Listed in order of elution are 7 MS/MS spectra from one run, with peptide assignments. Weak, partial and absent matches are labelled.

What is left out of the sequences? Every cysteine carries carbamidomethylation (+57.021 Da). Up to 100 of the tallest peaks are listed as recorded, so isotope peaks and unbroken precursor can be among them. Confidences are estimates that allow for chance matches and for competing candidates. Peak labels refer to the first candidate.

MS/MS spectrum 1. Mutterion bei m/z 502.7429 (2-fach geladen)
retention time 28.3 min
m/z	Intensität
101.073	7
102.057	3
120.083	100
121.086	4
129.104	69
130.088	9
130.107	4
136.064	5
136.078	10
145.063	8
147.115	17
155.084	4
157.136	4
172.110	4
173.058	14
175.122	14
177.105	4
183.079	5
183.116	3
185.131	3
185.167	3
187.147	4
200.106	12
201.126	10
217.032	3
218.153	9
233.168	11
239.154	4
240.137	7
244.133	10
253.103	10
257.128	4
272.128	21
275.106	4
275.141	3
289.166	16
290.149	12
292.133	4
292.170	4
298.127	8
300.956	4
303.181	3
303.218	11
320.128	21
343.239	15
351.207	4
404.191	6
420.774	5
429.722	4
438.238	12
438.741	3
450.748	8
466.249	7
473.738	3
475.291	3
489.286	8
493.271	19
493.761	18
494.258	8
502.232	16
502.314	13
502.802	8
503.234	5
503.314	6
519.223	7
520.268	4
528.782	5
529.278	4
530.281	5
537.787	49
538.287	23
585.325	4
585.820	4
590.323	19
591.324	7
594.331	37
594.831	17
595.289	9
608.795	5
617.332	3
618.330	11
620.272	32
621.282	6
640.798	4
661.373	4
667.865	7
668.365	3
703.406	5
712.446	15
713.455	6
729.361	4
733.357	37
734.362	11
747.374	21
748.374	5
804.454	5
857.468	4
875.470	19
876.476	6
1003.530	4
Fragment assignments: 175.122 is y_1+ +R; 289.166 is y_2+ +N; 404.191 is y_3+ +D; 519.223 is y_4+ +N(deam); 620.272 is y_5+ +T; 733.357 is y_6+ +I; 173.058 is b_2+ +DG; 272.128 is b_3+ +V; 145.063 is a_2+; 244.133 is a_3+; 734.362 is y_6+ isotope
Ranking:
* DGVITN(deam)DNR [fairly high]
* DGVITNDN(deam)R [very low]
Molecular formula: C39H65N13O18; Intensity explained: 16%; Neutral mass: 1003.471 Da; Order taken from the database: D1-G2

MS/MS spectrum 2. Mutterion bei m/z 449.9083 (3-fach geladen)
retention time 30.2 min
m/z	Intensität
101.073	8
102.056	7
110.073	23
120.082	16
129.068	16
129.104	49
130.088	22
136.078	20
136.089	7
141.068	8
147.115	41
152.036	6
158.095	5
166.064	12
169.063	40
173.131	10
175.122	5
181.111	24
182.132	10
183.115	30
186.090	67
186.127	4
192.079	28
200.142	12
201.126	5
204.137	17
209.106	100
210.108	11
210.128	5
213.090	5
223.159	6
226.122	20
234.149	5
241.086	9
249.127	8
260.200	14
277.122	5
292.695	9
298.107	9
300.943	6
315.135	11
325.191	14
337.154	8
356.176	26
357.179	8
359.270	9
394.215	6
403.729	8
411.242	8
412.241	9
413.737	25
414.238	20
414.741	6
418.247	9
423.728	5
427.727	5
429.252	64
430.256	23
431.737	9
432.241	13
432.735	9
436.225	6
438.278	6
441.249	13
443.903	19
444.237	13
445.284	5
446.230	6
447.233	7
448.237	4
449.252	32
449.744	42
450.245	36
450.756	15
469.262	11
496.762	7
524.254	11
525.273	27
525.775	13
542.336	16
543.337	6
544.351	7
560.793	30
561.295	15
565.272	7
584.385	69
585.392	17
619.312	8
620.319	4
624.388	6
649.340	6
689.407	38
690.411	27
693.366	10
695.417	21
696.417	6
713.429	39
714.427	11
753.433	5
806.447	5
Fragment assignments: 147.115 is y_1+ +K; 565.272 is y_5+; 693.366 is y_6+ +K; 806.447 is y_7+ +L; 403.729 is y_7++; 496.762 is y_9++ +GE; 525.273 is y_10++ +G; 560.793 is y_11++ +A; 129.104 is y_1-H2O+; 130.088 is y_1-NH3+; 210.128 is b_2-H2O+; 524.254 is b_6-H2O+; 101.073 is a_1+; 200.142 is a_2+; 443.903 is parent-H2O+++; 102.056 is Imm-E; 136.078 is Imm-Y; 444.237 is parent-H2O+++ isotope; 525.775 is y_10++ isotope; 561.295 is y_11++ isotope
Ranking:
* QVAGGELKD(-h2o)GTYK [low]
* QVAGGELKDGT(-h2o)YK [low]
Neutral mass: 1346.703 Da

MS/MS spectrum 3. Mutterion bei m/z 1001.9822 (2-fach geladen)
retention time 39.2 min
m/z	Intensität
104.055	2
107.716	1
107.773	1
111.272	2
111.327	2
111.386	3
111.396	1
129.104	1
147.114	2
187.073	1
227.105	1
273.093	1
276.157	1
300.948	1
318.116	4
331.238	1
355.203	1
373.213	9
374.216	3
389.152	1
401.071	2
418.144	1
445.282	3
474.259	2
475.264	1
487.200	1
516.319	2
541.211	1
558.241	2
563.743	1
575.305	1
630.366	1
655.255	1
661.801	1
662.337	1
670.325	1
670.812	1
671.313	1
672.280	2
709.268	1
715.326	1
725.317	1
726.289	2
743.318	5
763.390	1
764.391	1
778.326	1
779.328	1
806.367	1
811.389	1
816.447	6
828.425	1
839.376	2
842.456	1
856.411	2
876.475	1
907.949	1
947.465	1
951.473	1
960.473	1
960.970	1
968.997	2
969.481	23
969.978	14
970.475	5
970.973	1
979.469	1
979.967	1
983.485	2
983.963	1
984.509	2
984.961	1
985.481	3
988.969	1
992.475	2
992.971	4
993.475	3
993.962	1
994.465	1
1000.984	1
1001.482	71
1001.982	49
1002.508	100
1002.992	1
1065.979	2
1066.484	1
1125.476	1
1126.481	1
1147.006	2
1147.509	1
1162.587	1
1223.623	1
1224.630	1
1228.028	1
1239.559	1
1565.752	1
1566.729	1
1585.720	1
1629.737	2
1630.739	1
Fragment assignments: 147.114 is y_1+ +K; 276.157 is y_2+ +E; 373.213 is y_3+ +P; 474.259 is y_4+ +T; 575.305 is y_5+ +T; 662.337 is y_6+ +S; 763.390 is y_7+ +T; 876.475 is y_8+ +I; 1223.623 is y_11+ +FAE; 778.326 is b_7+; 1125.476 is b_10+ +FAE; 129.104 is y_1-H2O+; 355.203 is y_3-H2O+; 1565.752 is y_15-H2O+; 1566.729 is y_15-NH3+; 558.241 is b_5-H2O+; 661.801 is b_12-NH3++; 806.367 is b_15-NH3++; 992.475 is parent-NH3++; 104.055 is Imm-M; 374.216 is y_3+ isotope; 475.264 is y_4+ isotope; 764.391 is y_7+ isotope; 779.328 is b_7+ isotope; 992.971 is parent-NH3++ isotope; 993.475 is parent-NH3++ 2nd isotope; 1126.481 is b_10+ isotope; 1224.630 is y_11+ isotope
Ranking:
* RNM(ox)TGSDFAEITSTTPEK isolated at M+2 [fairly high]
Molecular formula: C82H133N23O33S; Intensity explained: 11%; Neutral mass: 2001.950 Da (M+2 peak); Order taken from the database: R1-D7, F8-E10

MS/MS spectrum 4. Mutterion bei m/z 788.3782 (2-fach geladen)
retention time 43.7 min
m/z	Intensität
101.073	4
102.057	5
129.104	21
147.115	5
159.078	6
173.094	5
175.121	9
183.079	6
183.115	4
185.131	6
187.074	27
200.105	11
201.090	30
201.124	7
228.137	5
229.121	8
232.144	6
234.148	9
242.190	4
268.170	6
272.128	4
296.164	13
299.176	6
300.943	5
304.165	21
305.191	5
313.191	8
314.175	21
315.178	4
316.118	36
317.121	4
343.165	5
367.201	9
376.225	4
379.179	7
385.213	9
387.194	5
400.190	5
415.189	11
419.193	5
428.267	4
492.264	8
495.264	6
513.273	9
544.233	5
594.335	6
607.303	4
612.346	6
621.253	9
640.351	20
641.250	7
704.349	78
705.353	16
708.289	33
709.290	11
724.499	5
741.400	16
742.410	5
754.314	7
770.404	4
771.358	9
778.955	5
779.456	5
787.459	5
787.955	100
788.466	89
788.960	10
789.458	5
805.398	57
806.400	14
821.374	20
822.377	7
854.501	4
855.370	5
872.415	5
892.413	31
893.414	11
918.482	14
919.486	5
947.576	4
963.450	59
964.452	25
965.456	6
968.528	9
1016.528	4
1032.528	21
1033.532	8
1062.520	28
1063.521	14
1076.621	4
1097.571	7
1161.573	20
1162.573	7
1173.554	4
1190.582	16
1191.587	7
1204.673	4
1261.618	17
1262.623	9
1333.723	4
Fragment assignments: 175.121 is y_1+ +R; 232.144 is y_2+ +G; 379.179 is y_3+ +M(ox); 492.264 is y_4+ +I; 704.349 is y_6+ +PD; 805.398 is y_7+ +T; 918.482 is y_8+ +L; 1032.528 is y_9+ +N; 1161.573 is y_10+ +E; 187.074 is b_2+ +GE; 316.118 is b_3+ +E; 415.189 is b_4+ +V; 544.233 is b_5+ +E; 771.358 is b_7+ +NL; 872.415 is b_8+ +T; 428.267 is y_4-CH4SO+; 640.351 is y_6-CH4SO+; 741.400 is y_7-CH4SO+; 968.528 is y_9-CH4SO+; 1097.571 is y_10-CH4SO+; 641.250 is b_6-NH3+; 159.078 is a_2+; 387.194 is a_4+; 343.165 is internal VEN; 102.057 is Imm-E; 317.121 is b_3+ isotope; 705.353 is y_6+ isotope; 742.410 is y_7-CH4SO+ isotope; 806.400 is y_7+ isotope; 919.486 is y_8+ isotope; 1033.532 is y_9+ isotope; 1162.573 is y_10+ isotope
Ranking:
* GEEVENLTPDIM(ox)GR [high]
Molecular formula: C64H106N18O26S; Intensity explained: 35%; Neutral mass: 1574.742 Da; Order taken from the database: G1-E2, P9-D10

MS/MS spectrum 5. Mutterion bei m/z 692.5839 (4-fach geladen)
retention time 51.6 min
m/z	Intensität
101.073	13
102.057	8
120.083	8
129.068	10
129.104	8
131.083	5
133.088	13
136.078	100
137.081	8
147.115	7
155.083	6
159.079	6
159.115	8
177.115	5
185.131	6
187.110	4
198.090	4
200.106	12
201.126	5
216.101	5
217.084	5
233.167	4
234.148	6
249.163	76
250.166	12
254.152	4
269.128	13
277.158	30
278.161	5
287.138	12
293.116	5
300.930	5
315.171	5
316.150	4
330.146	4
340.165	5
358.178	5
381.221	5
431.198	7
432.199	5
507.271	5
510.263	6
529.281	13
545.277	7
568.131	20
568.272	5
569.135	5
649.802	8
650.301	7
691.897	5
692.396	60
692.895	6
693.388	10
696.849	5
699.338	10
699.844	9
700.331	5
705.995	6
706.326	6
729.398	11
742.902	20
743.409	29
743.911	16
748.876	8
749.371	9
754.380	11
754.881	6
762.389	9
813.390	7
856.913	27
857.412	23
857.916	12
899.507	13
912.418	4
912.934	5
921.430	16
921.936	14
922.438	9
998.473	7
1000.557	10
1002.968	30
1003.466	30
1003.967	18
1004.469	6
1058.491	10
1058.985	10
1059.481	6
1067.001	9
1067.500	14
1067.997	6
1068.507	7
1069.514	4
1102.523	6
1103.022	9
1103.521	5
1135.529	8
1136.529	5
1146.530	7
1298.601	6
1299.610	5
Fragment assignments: 147.115 is y_1+ +K; 234.148 is y_2+ +S; 381.221 is y_3+ +F; 510.263 is y_4+ +E; 998.473 is y_8+; 1135.529 is y_9+ +H; 568.272 is y_9++; 1298.601 is y_10+ +Y; 649.802 is y_10++; 699.338 is y_11++ +V; 748.876 is y_12++ +V; 813.390 is y_13++ +E; 856.913 is y_14++ +S; 921.430 is y_15++ +E; 1002.968 is y_16++ +Y; 1067.001 is y_17++ +Q; 1102.523 is y_18++ +A; 277.158 is b_2+ +YL; 762.389 is b_8+; 129.104 is y_1-H2O+; 1058.491 is y_17-NH3++; 545.277 is b_6-H2O+; 249.163 is a_2+; 129.068 is internal AG; 131.083 is internal AS-CO; 159.079 is internal AS; 185.131 is internal LA; 198.090 is internal GAS-H2O; 200.106 is internal AQ; 216.101 is internal GAS; 217.084 is internal ES; 269.128 is internal SAQ-H2O; 287.138 is internal SAQ; 293.116 is internal YE; 358.178 is internal ASAQ; 101.073 is Imm-Q; 102.057 is Imm-E; 120.083 is Imm-F; 136.078 is Imm-Y; 137.081 is Imm-Y isotope; 250.166 is a_2+ isotope; 278.161 is b_2+ isotope; 650.301 is y_10++ isotope; 699.844 is y_11++ isotope; 749.371 is y_12++ isotope; 857.412 is y_14++ isotope; 857.916 is y_14++ 2nd isotope; 921.936 is y_15++ isotope; 922.438 is y_15++ 2nd isotope; 1003.466 is y_16++ isotope; 1003.967 is y_16++ 2nd isotope; 1004.469 is y_16++ 3rd isotope; 1058.985 is y_17-NH3++ isotope; 1059.481 is y_17-NH3++ 2nd isotope; 1067.500 is y_17++ isotope; 1067.997 is y_17++ 2nd isotope; 1068.507 is y_17++ 3rd isotope; 1103.022 is y_18++ isotope; 1103.521 is y_18++ 2nd isotope; 1136.529 is y_9+ isotope; 1299.610 is y_10+ isotope
Ranking:
* YLAGASAQYESEVVYHNMKDEFSK isolated at M+1 [high]
Molecular formula: C123H180N30O41S; Intensity explained: 67%; Neutral mass: 2766.306 Da (M+1 peak); Order taken from the database: Y1-L2, A3-S6, N17-D20

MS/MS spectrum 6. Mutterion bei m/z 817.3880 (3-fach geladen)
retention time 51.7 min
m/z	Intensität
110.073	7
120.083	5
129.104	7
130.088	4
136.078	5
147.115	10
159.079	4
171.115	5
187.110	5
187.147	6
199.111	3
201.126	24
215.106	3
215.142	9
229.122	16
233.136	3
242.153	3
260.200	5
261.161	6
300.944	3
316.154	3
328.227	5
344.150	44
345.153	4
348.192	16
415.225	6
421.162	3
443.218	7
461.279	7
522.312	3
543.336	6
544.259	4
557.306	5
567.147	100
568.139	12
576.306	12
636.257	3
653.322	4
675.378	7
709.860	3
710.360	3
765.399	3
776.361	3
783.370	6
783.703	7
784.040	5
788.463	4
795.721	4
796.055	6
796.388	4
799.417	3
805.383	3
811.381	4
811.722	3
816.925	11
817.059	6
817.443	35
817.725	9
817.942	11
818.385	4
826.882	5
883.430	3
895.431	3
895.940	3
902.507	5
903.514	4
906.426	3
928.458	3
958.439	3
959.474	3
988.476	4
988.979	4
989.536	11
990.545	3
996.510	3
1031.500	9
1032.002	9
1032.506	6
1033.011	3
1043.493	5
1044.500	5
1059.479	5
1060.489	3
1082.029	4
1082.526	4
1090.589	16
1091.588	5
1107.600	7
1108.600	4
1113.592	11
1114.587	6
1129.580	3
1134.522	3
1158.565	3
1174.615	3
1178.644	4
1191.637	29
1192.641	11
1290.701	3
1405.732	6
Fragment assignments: 147.115 is y_1+ +K; 260.200 is y_2+ +L; 543.336 is y_4+ +PW; 1107.600 is y_10+; 1178.644 is y_11+ +A; 895.431 is y_16++; 988.476 is y_17++ +W; 783.370 is y_20+++ +PM(ox)Q; 199.111 is b_2+ +TP; 636.257 is b_10++; 129.104 is y_1-H2O+; 130.088 is y_1-NH3+; 1043.493 is y_18-H2O++; 171.115 is a_2+; 795.721 is parent-CH4SO+++; 110.073 is Imm-H; 120.083 is Imm-F; 783.703 is y_20+++ isotope; 784.040 is y_20+++ 2nd isotope; 796.055 is parent-CH4SO+++ isotope; 796.388 is parent-CH4SO+++ 2nd isotope; 895.940 is y_16++ isotope; 988.979 is y_17++ isotope; 1108.600 is y_10+ isotope
Ranking:
* TPM(ox)QWTDEEHAGFTTGTPWLK isolated at M+1 [fairly high]
Molecular formula: C110H157N27O35S; Intensity explained: 16%; Neutral mass: 2449.142 Da (M+1 peak); Order taken from the database: M3-Q4, T6-H10, G12-T17, P18-W19

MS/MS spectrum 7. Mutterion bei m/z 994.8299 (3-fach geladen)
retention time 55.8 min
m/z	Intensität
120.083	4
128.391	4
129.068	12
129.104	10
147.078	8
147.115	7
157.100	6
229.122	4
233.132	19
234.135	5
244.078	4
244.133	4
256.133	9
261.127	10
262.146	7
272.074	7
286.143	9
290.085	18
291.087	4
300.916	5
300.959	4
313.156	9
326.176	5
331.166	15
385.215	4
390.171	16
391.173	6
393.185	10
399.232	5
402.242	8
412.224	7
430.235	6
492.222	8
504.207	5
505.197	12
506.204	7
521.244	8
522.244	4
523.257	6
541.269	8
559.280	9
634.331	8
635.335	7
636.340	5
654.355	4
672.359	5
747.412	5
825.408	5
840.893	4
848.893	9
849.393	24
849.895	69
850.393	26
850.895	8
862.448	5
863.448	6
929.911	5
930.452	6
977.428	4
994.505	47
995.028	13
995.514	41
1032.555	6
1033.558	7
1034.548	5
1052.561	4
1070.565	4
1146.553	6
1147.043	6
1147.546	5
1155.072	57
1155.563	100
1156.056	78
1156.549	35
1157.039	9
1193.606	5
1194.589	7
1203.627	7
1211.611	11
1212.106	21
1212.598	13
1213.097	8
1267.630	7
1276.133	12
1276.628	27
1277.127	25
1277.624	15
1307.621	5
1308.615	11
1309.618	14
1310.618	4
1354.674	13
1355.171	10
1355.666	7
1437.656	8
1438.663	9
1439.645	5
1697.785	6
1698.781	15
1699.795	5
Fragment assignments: 147.115 is y_1+ +K; 825.408 is y_7+; 1155.072 is y_20++; 1211.611 is y_21++ +I; 1276.133 is y_22++ +E; 331.166 is b_4+; 430.235 is b_5+ +V; 559.280 is b_6+ +E; 672.359 is b_7+ +I; 1308.615 is b_24++; 129.104 is y_1-H2O+; 1146.553 is y_20-NH3++; 1267.630 is y_22-NH3++; 256.133 is b_3-H2O+; 313.156 is b_4-H2O+; 412.224 is b_5-H2O+; 541.269 is b_6-H2O+; 654.355 is b_7-H2O+; 147.078 is a_2+; 402.242 is a_5+; 120.083 is Imm-F; 1212.106 is y_21++ isotope; 1212.598 is y_21++ 2nd isotope; 1213.097 is y_21++ 3rd isotope; 1276.628 is y_22++ isotope; 1277.127 is y_22++ 2nd isotope; 1277.624 is y_22++ 3rd isotope
Ranking:
* SSVGVEIPNCNSRPVMLSEVMNSQAFK isolated at M+2 [medium]
* SSVGVEIPN(deam)CNSRPVMLSEVMNSQAFK isolated at M+1 [very low]
* SSVGVEIPNCN(deam)SRPVMLSEVMNSQAFK isolated at M+1 [very low]
Neutral mass: 2981.468 Da (M+2 peak)

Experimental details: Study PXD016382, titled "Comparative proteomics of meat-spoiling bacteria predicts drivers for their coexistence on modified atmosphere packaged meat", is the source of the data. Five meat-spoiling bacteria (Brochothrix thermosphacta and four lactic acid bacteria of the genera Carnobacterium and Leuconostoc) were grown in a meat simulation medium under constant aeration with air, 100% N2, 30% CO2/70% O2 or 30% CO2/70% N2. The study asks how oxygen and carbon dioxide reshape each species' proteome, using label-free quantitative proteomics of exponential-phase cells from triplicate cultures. Experimental condition: material: bacterial cells; medium: meat simulation medium; time: exponential growth phase. Enzyme: trypsin. Mass spectrometer Q Exactive HF-X, fragmentation HCD.